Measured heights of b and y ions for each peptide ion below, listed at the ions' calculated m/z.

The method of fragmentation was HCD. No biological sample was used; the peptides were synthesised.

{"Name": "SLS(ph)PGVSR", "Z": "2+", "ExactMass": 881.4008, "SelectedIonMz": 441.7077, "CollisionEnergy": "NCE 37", "peaks": [[175.119, 20, "y1"], [201.123, 22, "b2"], [258.150, 40, "y5²⁺"], [262.151, 19, "y2"], [361.219, 34, "y3"], [368.122, 3, "b3"], [418.241, 61, "y4"], [515.294, 100, "y5"], [682.292, 1, "y6"]]}

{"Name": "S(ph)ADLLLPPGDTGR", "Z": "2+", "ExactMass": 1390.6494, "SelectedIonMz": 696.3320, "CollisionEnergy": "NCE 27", "peaks": [[175.119, 2, "y1"], [239.043, 3, "b2"], [333.188, 2, "y3"], [350.175, 3, "y7²⁺"], [354.070, 11, "b3"], [467.154, 12, "b4"], [580.238, 15, "b5"], [602.289, 3, "y6"], [693.322, 2, "b6"], [699.342, 100, "y7"], [812.426, 26, "y8"], [925.510, 10, "y9"], [1038.594, 2, "y10"]]}

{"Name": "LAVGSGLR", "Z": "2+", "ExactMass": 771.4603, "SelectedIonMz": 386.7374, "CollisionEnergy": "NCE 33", "peaks": [[175.119, 21, "y1"], [185.128, 52, "b2"], [288.203, 1, "y2"], [345.224, 5, "y3"], [432.257, 15, "y4"], [489.278, 100, "y5"], [588.346, 100, "y6"], [659.383, 51, "y7"]]}

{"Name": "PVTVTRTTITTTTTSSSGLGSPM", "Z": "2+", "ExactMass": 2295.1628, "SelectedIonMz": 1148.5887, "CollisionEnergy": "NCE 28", "peaks": [[197.128, 2, "b2"], [247.111, 100, "y2"], [298.176, 3, "b3"], [334.143, 9, "y3"], [391.165, 2, "y4"], [504.249, 3, "y5"], [561.270, 6, "y6"], [636.862, 2, "b12²⁺"], [648.302, 4, "y7"], [654.393, 3, "b6"], [735.334, 4, "y8"], [755.441, 3, "b7"], [822.366, 4, "y9"], [856.489, 7, "b8"], [868.457, 2, "b17²⁺"], [896.968, 5, "b18²⁺"], [923.414, 2, "y10"], [953.510, 6, "b19²⁺"], [969.573, 30, "b9"], [982.021, 5, "b20²⁺"], [1025.537, 15, "b21²⁺"], [1070.620, 12, "b10"], [1171.668, 10, "b11"], [1272.716, 10, "b12"], [1327.605, 2, "y14"], [1373.763, 9, "b13"], [1474.811, 9, "b14"], [1561.843, 7, "b15"], [1648.875, 4, "b16"], [1735.907, 5, "b17"], [1792.929, 2, "b18"], [1906.013, 5, "b19"], [1963.034, 2, "b20"]]}

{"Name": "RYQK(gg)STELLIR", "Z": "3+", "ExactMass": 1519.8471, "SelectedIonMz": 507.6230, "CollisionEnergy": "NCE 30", "peaks": [[175.119, 23, "y1"], [201.147, 2, "y3²⁺"], [257.689, 2, "y4²⁺"], [288.203, 27, "y2"], [320.172, 13, "b2"], [345.688, 12, "b4²⁺"], [372.734, 4, "y6²⁺"], [389.204, 5, "b5²⁺"], [401.287, 62, "y3"], [439.728, 4, "b6²⁺"], [448.230, 66, "b3"], [504.249, 6, "b7²⁺"], [514.371, 100, "y4"], [537.319, 4, "y8²⁺"], [560.791, 5, "b8²⁺"], [617.333, 2, "b9²⁺"], [643.414, 80, "y5"], [690.368, 19, "b4"], [744.461, 61, "y6"], [777.400, 11, "b5"], [831.493, 38, "y7"], [878.448, 3, "b6"], [1007.490, 5, "b7"], [1073.631, 2, "y8"]]}

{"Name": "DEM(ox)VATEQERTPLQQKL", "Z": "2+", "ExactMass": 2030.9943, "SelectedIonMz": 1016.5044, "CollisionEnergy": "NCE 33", "peaks": [[245.077, 28, "b2"], [260.197, 37, "y2"], [388.255, 11, "y3"], [392.112, 100, "b3"], [491.181, 24, "b4"], [516.314, 7, "y4"], [562.218, 12, "b5"], [629.398, 1, "y5"], [663.265, 4, "b6"], [685.375, 4, "y11²⁺"], [726.451, 18, "y6"], [735.899, 7, "y12²⁺"], [771.418, 10, "y13²⁺"], [820.952, 5, "y14²⁺"], [827.499, 3, "y7"], [886.910, 2, "b15²⁺"], [894.470, 3, "y15²⁺"], [958.991, 5, "y16²⁺"], [983.600, 12, "y8"], [1112.642, 10, "y9"], [1205.510, 4, "b10"], [1240.701, 11, "y10"], [1306.558, 8, "b11"], [1369.743, 11, "y11"], [1470.791, 14, "y12"], [1516.695, 4, "b13"], [1541.828, 10, "y13"], [1640.897, 2, "y14"]]}

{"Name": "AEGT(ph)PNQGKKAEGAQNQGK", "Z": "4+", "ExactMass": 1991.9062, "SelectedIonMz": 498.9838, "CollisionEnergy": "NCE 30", "peaks": [[147.113, 5, "y1"], [201.087, 51, "b2"], [204.134, 12, "y2"], [258.108, 3, "b3"], [446.236, 14, "y4"], [486.587, 3, "y14³⁺"], [515.767, 9, "y10²⁺"], [518.938, 100, "y15³⁺"], [574.294, 10, "y5"], [579.276, 4, "y16³⁺"], [598.283, 27, "y17³⁺"], [608.326, 15, "y12²⁺"], [641.297, 4, "y18³⁺"], [645.331, 8, "y6"], [672.355, 10, "y13²⁺"], [702.353, 22, "y7"], [729.376, 17, "y14²⁺"], [777.903, 40, "y15²⁺"], [831.396, 11, "y8"], [902.433, 15, "y9"]]}

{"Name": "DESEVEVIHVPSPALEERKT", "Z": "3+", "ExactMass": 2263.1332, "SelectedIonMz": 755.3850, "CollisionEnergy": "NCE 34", "peaks": [[245.077, 84, "b2"], [248.160, 2, "y2"], [332.109, 22, "b3"], [388.219, 2, "y6²⁺"], [404.262, 8, "y3"], [423.738, 2, "y7²⁺"], [461.151, 11, "b4"], [472.264, 21, "y8²⁺"], [515.780, 3, "y9²⁺"], [533.304, 16, "y4"], [560.220, 4, "b5"], [564.306, 11, "y10²⁺"], [613.841, 4, "y11²⁺"], [662.347, 12, "y5"], [682.370, 9, "y12²⁺"], [689.262, 3, "b6"], [738.912, 4, "y13²⁺"], [775.431, 13, "y6"], [788.331, 2, "b7"], [846.468, 8, "y7"], [852.968, 8, "y15²⁺"], [901.415, 1, "b8"], [902.502, 7, "y16²⁺"], [943.521, 14, "y8"], [967.023, 3, "y17²⁺"], [1010.539, 10, "y18²⁺"], [1030.553, 6, "y9"], [1038.474, 3, "b9"], [1127.605, 100, "y10"], [1137.542, 2, "b10"], [1226.674, 14, "y11"], [1363.733, 7, "y12"]]}